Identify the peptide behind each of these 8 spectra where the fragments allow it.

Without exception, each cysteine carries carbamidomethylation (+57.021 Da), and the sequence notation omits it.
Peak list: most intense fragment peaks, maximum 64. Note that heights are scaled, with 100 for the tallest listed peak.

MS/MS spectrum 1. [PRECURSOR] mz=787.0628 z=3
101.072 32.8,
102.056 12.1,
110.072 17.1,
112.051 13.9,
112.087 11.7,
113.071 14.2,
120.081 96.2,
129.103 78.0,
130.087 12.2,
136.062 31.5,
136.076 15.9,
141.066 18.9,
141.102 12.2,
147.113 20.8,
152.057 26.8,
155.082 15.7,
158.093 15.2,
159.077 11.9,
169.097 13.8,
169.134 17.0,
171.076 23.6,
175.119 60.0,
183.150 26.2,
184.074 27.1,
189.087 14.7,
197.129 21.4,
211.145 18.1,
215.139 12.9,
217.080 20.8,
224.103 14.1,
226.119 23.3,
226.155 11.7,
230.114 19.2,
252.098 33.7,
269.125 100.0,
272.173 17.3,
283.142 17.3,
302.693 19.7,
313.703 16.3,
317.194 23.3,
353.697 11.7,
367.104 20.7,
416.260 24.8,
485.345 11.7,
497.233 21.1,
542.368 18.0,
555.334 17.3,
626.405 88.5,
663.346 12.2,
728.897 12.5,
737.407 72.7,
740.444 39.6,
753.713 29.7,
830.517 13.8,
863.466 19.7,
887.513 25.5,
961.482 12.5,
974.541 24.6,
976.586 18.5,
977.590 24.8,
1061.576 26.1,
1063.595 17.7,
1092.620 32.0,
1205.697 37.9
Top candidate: KPVFT[+79.9663]PTTSTSASSFNPIVAAR
P(correct): 60%
Runners-up: KPVFTPTTSTS[+79.9663]ASSFNPIVAAR - 10%; KPVFTPTTS[+79.9663]TSASSFNPIVAAR - 5%; another sequence or form - 25%
Positional isomers that this scan does not fully resolve.
Assigned peaks for the first candidate: 120.08 [immonium F], 626.41 [y6], 175.12 [y1], 740.44 [y7], 1061.58 [y10], 887.51 [y8], 416.26 [y4], 974.54 [y9], 317.19 [y3], 555.33 [b5-H3PO4], 313.70 [y6++], 158.09 [y1-NH3], 112.09 [immonium R-NH3], 226.16 [b2]

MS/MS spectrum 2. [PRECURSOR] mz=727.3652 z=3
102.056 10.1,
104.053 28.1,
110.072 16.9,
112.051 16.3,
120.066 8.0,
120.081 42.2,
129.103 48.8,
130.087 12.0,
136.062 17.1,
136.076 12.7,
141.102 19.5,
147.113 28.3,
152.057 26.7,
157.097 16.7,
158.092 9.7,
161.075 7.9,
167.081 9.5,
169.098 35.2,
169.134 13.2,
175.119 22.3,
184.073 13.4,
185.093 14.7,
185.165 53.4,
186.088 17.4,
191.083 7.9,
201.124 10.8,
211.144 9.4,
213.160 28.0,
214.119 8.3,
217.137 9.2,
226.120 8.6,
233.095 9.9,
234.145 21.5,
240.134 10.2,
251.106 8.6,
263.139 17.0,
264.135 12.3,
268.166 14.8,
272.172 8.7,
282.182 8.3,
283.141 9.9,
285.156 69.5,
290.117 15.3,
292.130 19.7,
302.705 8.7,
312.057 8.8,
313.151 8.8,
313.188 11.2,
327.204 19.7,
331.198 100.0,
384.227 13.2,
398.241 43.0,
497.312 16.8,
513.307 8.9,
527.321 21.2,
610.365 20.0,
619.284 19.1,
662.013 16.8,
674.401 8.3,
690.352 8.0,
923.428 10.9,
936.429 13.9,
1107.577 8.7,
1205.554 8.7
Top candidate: IVNAVLPAVGGS[+79.9663]VTNT[+79.9663]PVPSK
P(correct): 85%
Runners-up: IVNAVLPAVGGS[+79.9663]VT[+79.9663]NTPVPSK - 10%; IVNAVLPAVGGSVT[+79.9663]NT[+79.9663]PVPSK - 5%
Positional isomers that this scan does not fully resolve.
Modifications: phosphorylation on S12 and phosphorylation on T16
Formula: C90H156N24O34P2
Calculated mass: 2179.0691 Da
Order not fixed by the main ion series: I1-V2, L6-V13, T14-T16, P17-V18
Assigned peaks for the first candidate: 331.20 [y3], 285.16 [internal-VNA], 185.17 [a2], 129.10 [y1-H2O], 398.24 [b4], 147.11 [y1], 213.16 [b2], 234.15 [y2], 527.32 [y5], 610.37 [y6-H3PO4], 327.20 [b3], 497.31 [b5], 157.10 [y3-H2O++], 268.17 [internal-PAV], 384.23 [internal-VNAV], 130.09 [y1-NH3], 313.19 [y3-H2O], 923.43 [y8], 1205.55 [y12-H3PO4], 282.18 [internal-LPA], 214.12 [internal-VGG]

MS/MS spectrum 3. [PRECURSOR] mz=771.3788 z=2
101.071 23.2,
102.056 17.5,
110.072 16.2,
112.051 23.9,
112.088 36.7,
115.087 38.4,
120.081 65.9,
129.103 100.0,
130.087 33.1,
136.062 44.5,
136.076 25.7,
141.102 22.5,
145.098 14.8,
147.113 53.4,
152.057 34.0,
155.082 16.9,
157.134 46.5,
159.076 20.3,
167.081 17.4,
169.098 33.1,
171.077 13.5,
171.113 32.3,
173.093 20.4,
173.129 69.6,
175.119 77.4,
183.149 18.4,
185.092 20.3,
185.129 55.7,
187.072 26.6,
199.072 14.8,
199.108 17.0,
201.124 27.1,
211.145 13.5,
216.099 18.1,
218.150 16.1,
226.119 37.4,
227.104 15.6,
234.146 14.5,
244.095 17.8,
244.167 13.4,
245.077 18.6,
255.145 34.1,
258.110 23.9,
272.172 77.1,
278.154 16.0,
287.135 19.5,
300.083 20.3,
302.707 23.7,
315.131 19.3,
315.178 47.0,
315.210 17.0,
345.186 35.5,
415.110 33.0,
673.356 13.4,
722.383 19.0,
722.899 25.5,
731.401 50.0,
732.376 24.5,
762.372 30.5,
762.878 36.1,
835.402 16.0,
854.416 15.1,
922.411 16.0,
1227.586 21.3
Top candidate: ASRPT[+79.9663]VLYSNTPR
P(correct): 45%
Runners-up: ASRPTVLYSNT[+79.9663]PR - 20%; ASRPTVLYS[+79.9663]NTPR - 10%; ASRPTVLY[+79.9663]SNTPR - 10%
Positional isomers that this scan does not fully resolve.
Assigned peaks for the first candidate: 175.12 [y1], 272.17 [y2], 315.18 [b3], 112.09 [immonium R-NH3], 762.88 [parent-H2O++ isotope], 255.15 [y2-NH3], 762.37 [parent-H2O++], 136.08 [immonium Y], 1227.59 [y10], 159.08 [b2], 722.38 [parent-H3PO4++]

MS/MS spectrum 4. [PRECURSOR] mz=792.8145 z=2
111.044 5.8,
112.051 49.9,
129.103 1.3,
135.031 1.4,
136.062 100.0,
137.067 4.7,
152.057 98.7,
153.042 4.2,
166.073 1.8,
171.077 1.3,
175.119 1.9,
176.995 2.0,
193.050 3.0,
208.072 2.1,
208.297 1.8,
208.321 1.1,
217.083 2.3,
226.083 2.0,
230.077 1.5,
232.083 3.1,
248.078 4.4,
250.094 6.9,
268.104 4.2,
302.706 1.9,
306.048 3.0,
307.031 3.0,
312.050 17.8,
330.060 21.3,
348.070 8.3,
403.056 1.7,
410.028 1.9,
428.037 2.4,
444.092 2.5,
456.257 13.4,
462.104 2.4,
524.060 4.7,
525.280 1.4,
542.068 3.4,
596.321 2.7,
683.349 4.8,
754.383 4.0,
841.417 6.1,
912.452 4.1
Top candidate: TDDNEASASAS[+79.9663]PPSR
P(correct): 85%
Runners-up: another sequence or form - 15%
Modifications: phosphorylation on S11
Formula: C58H94N19O31P
Calculated mass: 1583.6101 Da
Order not fixed by the main ion series: T1-D2, D3-S11, P12-S14
Assigned peaks: 456.26 [y4], 841.42 [y9-H3PO4], 683.35 [y7-H3PO4], 912.45 [y10-H3PO4], 754.38 [y8-H3PO4], 596.32 [y6-H3PO4], 217.08 [b2], 175.12 [y1], 525.28 [y5-H3PO4]

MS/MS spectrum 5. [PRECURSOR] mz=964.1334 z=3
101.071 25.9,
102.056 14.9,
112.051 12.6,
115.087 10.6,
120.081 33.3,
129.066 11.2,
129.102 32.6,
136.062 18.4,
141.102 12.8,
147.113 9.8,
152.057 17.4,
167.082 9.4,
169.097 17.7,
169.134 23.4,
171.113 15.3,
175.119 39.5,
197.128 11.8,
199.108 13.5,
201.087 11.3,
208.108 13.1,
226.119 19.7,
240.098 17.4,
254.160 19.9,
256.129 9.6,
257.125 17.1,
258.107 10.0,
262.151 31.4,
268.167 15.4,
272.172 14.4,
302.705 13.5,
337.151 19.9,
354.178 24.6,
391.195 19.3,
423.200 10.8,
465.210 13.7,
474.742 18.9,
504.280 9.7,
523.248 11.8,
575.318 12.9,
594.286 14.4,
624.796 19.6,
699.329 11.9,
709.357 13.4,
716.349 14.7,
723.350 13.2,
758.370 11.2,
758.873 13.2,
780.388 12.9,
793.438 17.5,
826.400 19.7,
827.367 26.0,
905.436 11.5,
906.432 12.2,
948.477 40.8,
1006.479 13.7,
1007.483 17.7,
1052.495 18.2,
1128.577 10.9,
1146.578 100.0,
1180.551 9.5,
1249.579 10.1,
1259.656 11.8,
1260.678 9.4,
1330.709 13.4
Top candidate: QPQQPHQPQQS[+79.9663]PVALPTPASVASSSSR
P(correct): 90%
Runners-up: none
Modifications: phosphorylation on S11
Formula: C119H193N38O44P
Calculated mass: 2889.3770 Da
Order not fixed by the main ion series: Q1-P2, Q4-H6, Q7-V13, P16-T17, P18-A19, S20-V21
Assigned peaks: 1146.58 [y12], 948.48 [y10], 175.12 [y1], 262.15 [y2], 101.07 [a1], 354.18 [b3], 169.13 [internal-PV-CO], 337.15 [b3-NH3], 226.12 [b2], 826.40 [b7-H2O], 474.74 [y10++], 1052.50 [b9-NH3], 169.10 [internal-PA], 257.13 [internal-QQ], 268.17 [internal-PVA], 171.11 [internal-VA], 716.35 [b6], 594.29 [y6], 465.21 [b4-NH3], 199.11 [internal-PT], 1330.71 [y14], 208.11 [b2-H2O], 780.39 [y8], 141.10 [internal-PA-CO], 699.33 [b6-NH3], 1259.66 [y13], 197.13 [internal-PV], 523.25 [y5], 1128.58 [y12-H2O], 256.13 [internal-PAS], 1180.55 [b10-NH3]

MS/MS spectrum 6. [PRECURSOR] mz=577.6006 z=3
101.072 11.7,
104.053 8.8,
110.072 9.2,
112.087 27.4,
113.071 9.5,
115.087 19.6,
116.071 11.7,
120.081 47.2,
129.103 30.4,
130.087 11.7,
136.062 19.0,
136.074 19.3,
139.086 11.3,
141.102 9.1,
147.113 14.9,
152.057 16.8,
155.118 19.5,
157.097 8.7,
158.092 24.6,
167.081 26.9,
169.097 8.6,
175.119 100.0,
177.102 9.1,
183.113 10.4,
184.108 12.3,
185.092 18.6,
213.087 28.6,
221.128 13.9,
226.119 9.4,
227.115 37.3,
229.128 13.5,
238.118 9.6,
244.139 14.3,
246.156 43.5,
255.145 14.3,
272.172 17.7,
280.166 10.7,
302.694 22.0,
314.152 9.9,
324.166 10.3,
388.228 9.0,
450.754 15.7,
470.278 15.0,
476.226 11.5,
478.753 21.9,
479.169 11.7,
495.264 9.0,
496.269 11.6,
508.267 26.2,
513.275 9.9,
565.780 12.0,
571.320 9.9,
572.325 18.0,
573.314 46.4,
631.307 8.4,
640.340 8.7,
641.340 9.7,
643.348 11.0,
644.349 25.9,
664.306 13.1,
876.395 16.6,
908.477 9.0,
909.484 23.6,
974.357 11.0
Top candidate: SRSYST[+79.9663]PDIAGQAAAR
P(correct): 45%
Runners-up: SRSYS[+79.9663]TPDIAGQAAAR - 30%; SRS[+79.9663]YSTPDIAGQAAAR - 20%
Positional isomers that this scan does not fully resolve.
Assigned peaks for the first candidate: 175.12 [y1], 573.31 [y6], 246.16 [y2], 227.12 [b2-NH3], 112.09 [immonium R-NH3], 644.35 [y7], 158.09 [y1-NH3], 136.07 [immonium Y], 876.40 [b8-H3PO4], 244.14 [b2], 229.13 [y2-NH3], 664.31 [b6-H3PO4], 101.07 [immonium Q], 479.17 [b8-NH3++], 476.23 [b4-H2O], 974.36 [b8], 314.15 [b3-NH3], 388.23 [y4]

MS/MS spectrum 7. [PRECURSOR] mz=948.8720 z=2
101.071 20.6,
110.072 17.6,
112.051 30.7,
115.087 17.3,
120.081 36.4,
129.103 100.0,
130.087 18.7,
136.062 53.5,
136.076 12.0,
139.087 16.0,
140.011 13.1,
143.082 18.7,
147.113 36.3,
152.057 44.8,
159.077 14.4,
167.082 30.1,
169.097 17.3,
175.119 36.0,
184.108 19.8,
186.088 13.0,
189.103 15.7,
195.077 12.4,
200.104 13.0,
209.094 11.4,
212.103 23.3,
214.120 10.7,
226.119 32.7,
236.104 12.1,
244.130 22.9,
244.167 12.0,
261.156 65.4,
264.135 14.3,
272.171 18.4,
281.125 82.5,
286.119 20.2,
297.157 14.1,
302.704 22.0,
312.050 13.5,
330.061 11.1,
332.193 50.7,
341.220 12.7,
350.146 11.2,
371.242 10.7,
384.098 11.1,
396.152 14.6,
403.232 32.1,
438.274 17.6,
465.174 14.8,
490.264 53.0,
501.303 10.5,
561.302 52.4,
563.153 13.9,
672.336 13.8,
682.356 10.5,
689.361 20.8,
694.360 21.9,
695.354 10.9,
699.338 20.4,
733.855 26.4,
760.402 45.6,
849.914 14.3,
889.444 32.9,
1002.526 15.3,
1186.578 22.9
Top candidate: FSS[+79.9663]PNS[+79.9663]DLEAQASAANK
P(correct): 70%
Runners-up: FS[+79.9663]SPNS[+79.9663]DLEAQASAANK - 20%; FS[+79.9663]S[+79.9663]PNSDLEAQASAANK - 5%
Positional isomers that this scan does not fully resolve.
Assigned peaks for the first candidate: 129.10 [y1-H2O], 261.16 [y2], 490.26 [y5], 561.30 [y6], 332.19 [y3], 760.40 [y8], 120.08 [immonium F], 147.11 [y1], 889.44 [y9], 403.23 [y4], 1186.58 [y12-H3PO4], 244.13 [y2-NH3], 689.36 [y7], 101.07 [immonium Q], 699.34 [y14-H3PO4++], 130.09 [y1-NH3], 1002.53 [y10], 672.34 [y7-NH3], 384.10 [b3-H2O]

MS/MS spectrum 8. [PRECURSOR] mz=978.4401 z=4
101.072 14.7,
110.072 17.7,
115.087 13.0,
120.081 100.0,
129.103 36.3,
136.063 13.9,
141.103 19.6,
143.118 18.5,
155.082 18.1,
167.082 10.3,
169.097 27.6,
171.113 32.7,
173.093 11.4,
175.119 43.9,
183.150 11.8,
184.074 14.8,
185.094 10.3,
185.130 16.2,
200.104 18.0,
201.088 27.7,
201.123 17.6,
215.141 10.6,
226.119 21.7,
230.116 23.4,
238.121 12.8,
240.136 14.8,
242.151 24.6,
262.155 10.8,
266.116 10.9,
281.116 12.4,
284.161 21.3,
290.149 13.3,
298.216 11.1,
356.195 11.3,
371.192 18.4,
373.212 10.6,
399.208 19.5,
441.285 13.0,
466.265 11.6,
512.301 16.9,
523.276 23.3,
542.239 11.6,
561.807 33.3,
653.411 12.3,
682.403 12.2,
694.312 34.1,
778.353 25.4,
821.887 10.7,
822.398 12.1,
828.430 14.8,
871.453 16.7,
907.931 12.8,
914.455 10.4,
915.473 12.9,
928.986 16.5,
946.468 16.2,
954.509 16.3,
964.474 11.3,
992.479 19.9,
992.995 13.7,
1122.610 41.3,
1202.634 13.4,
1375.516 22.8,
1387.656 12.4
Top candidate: TSLASGTSQADIDNSGS[+79.9663]PTLLTASPAPMDESPAHGPHGR
P(correct): 25%
Runners-up: TSLASGTS[+79.9663]QADIDNSGSPTLLTASPAPMDESPAHGPHGR - 10%; TSLASGTSQADIDNS[+79.9663]GSPTLLTASPAPMDESPAHGPHGR - 5%; TSLAS[+79.9663]GTSQADIDNSGSPTLLTASPAPMDESPAHGPHGR - 5%; another sequence or form - 55%
Positional isomers that this scan does not fully resolve.
Assigned peaks for the first candidate: 175.12 [y1], 694.31 [y13++], 778.35 [y15++], 523.28 [y5], 284.16 [b3-H2O], 110.07 [immonium H], 828.43 [y8], 101.07 [immonium Q], 915.47 [y9], 907.93 [y18++], 1387.66 [y13], 466.27 [y4], 964.47 [y19++], 821.89 [y16++], 373.21 [b4]

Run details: Species of origin: Neurospora crassa. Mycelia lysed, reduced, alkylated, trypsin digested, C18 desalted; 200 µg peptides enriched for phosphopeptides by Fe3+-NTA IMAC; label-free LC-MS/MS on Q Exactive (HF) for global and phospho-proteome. Proteolysis was carried out with trypsin.